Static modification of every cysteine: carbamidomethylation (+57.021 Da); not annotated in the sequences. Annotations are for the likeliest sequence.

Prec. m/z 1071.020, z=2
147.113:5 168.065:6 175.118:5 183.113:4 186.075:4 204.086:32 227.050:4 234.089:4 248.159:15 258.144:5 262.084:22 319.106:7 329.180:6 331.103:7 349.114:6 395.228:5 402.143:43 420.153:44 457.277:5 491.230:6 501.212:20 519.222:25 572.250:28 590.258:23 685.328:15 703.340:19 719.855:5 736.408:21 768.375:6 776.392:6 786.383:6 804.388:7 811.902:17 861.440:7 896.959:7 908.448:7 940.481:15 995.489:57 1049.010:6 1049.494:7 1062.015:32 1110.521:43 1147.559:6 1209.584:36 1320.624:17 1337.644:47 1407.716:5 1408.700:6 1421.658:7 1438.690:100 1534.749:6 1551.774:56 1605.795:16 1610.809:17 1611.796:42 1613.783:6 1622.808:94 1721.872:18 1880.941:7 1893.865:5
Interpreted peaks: 147.113: y1 +K, 248.159: y2 +T, 395.228: y3 +F, 736.408: y6 +RAN, 908.448: y8 +GD, 995.489: y9 +S, 1110.521: y10 +D, 1209.584: y11 +V, 1337.644: y12 +Q, 1438.690: y13 +T, 719.855: y13^2, 1551.774: y14 +L, 776.392: y14^2, 1622.808: y15 +A, 811.902: y15^2, 1721.872: y16 +V, 861.440: y16^2, 896.959: y17^2 +A, 940.481: y18^2 +S, 262.084: b2 +TC, 349.114: b3 +S, 420.153: b4 +A, 519.222: b5 +V, 590.258: b6 +A, 703.340: b7 +L, 804.388: b8 +T, 1893.865: b18, 1320.624: y12-NH3, 1421.658: y13-NH3, 1534.749: y14-NH3, 1605.795: y15-NH3, 331.103: b3-H2O, 402.143: b4-H2O, 501.212: b5-H2O, 572.250: b6-H2O, 685.328: b7-H2O, 786.383: b8-H2O, 234.089: a2, 491.230: a5, 1062.015: prec-H2O^2, 258.144: int(SAV), 319.106: int(CSA), 329.180: int(TQV)
Candidates: {"TCSAVALTQVDSGDRANFTK": "near certain"}
Modifications: only the fixed ones
Molecular formula: C88H145N27O33S
Theoretical neutral mass: 2140.0219 Da
Explained intensity: 85%
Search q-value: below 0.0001
Neutral mass: 2140.025 Da

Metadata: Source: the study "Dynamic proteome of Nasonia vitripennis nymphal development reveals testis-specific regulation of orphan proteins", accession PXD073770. Sample species: Nasonia vitripennis. The digestion used trypsin. Tandem mass spectra were obtained on Q Exactive HF.